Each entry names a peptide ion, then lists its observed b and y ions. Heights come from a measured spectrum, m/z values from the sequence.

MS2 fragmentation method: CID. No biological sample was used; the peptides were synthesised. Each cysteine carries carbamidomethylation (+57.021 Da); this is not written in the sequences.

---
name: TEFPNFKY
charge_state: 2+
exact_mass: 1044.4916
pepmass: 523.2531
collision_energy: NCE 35
ions:
  182.0812: 49  # y1
  231.0975: 509  # b2
  286.1474: 1  # y4^2
  310.1761: 57  # y2
  334.6738: 7  # y5^2
  378.1660: 190  # b3
  408.2080: 164  # y6^2
  432.7162: 35  # b7^2
  457.2445: 17  # y3
  472.7292: 4  # y7^2
  475.2187: 12  # b4
  571.2875: 14  # y4
  589.2617: 11  # b5
  668.3402: 450  # y5
  736.3301: 84  # b6
  815.4086: 999  # y6
  864.4250: 98  # b7
  944.4512: 6  # y7

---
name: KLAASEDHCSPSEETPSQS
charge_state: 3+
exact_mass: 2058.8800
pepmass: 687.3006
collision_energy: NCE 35
ions:
  234.1084: 8  # y2
  242.1863: 2  # b2
  313.2234: 55  # b3
  321.1405: 5  # y3
  384.2605: 3  # b4
  418.1932: 168  # y4
  506.7295: 10  # b9^2
  519.2409: 37  # y5
  550.2455: 32  # b10^2
  600.3351: 4  # b6
  642.2879: 8  # b12^2
  648.2835: 13  # y6
  673.2699: 1  # y12^2
  706.8091: 58  # b13^2
  715.3621: 2  # b7
  730.7833: 3  # y13^2
  771.3304: 145  # b14^2
  777.3261: 16  # y7
  821.8543: 999  # b15^2
  838.8207: 3  # y15^2
  852.4210: 4  # b8
  864.3582: 3  # y8
  870.3807: 30  # b16^2
  874.3392: 3  # y16^2
  909.8578: 7  # y17^2
  913.8967: 135  # b17^2
  961.4109: 9  # y9
  966.3998: 6  # y18^2
  977.9260: 148  # b18^2
  1048.4429: 1  # y10
  1099.4836: 1  # b10

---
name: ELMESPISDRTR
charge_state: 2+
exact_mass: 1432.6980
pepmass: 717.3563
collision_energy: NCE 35
ions:
  243.1339: 61  # b2
  276.1666: 149  # y2
  374.1744: 43  # b3
  374.2090: 43  # y6^2
  422.7354: 86  # y7^2
  432.2677: 674  # y3
  466.2514: 999  # y8^2
  503.2170: 25  # b4
  530.7727: 95  # y9^2
  547.2947: 34  # y4
  579.7766: 20  # b10^2
  590.2490: 45  # b5
  596.2930: 153  # y10^2
  630.3005: 17  # b11^2
  634.3267: 33  # y5
  652.8350: 792  # y11^2
  687.3018: 83  # b6
  747.4108: 13  # y6
  800.3859: 24  # b7
  844.4636: 75  # y7
  887.4179: 16  # b8
  931.4955: 61  # y8
  1002.4448: 113  # b9
  1060.5382: 24  # y9
  1158.5459: 48  # b10
  1191.5786: 6  # y10
  1259.5936: 64  # b11

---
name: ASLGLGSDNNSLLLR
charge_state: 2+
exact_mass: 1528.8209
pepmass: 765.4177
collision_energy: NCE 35
ions:
  272.1605: 5  # b3
  288.2030: 106  # y2
  329.1819: 37  # b4
  401.2871: 165  # y3
  415.2481: 18  # y7^2
  442.2660: 107  # b5
  499.2875: 34  # b6
  514.3712: 61  # y4
  516.2776: 5  # y9^2
  544.7884: 18  # y10^2
  586.3195: 21  # b7
  601.3304: 152  # y11^2
  601.4032: 152  # y5
  629.8411: 303  # y12^2
  686.3832: 474  # y13^2
  701.3464: 65  # b8
  715.4461: 63  # y6
  729.8992: 35  # y14^2
  815.3893: 12  # b9
  829.4890: 107  # y7
  929.4323: 33  # b10
  944.5160: 194  # y8
  1016.4644: 16  # b11
  1031.5480: 282  # y9
  1088.5695: 999  # y10
  1129.5483: 65  # b12
  1201.6536: 68  # y11
  1242.6324: 77  # b13
  1258.6750: 76  # y12
  1355.7166: 74  # b14
  1371.7590: 6  # y13

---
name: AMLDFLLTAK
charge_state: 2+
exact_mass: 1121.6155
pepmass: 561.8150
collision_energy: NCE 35
ions:
  203.0849: 194  # b2
  218.1499: 31  # y2
  273.1865: 7  # y5^2
  316.1689: 92  # b3
  319.1976: 277  # y3
  404.2342: 9  # y7^2
  431.1959: 149  # b4
  432.2816: 213  # y4
  460.7762: 117  # y8^2
  526.2964: 69  # y9^2
  545.3657: 172  # y5
  578.2643: 71  # b5
  691.3484: 170  # b6
  692.4341: 206  # y6
  804.4324: 252  # b7
  807.4611: 449  # y7
  905.4801: 91  # b8
  920.5452: 999  # y8
  976.5172: 81  # b9
  1051.5856: 4  # y9